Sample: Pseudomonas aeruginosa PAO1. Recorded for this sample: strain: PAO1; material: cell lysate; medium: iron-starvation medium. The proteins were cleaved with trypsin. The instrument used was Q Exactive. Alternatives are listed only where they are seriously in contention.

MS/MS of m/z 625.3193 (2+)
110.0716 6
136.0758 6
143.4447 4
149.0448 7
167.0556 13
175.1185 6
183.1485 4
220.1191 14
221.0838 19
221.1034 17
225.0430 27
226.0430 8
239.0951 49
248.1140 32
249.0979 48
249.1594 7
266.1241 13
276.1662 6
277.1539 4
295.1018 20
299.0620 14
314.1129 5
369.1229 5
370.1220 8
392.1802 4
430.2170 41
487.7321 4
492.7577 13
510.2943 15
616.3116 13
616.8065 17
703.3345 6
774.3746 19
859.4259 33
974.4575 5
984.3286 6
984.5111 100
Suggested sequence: QHPLAAEEQAR
Assignment confidence: probable
PTMs: none | Elemental formula: C52H84N18O18 | Monoisotopic mass: 1248.6211 Da | Bonds covered: 4 of 10 | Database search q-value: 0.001 | Taxon: Pseudomonas aeruginosa | Measured neutral mass: 1248.624 Da
Assigned peaks: 175.1185 [y1 +R], 703.3345 [y6], 774.3746 [y7 +A], 984.5111 [y9 +PL], 492.7577 [y9²⁺], 266.1241 [b2 +QH], 248.1140 [b2-H2O], 249.0979 [b2-NH3], 616.3116 [p-H2O²⁺], 616.8065 [p-NH3²⁺], 110.0716 [immonium H]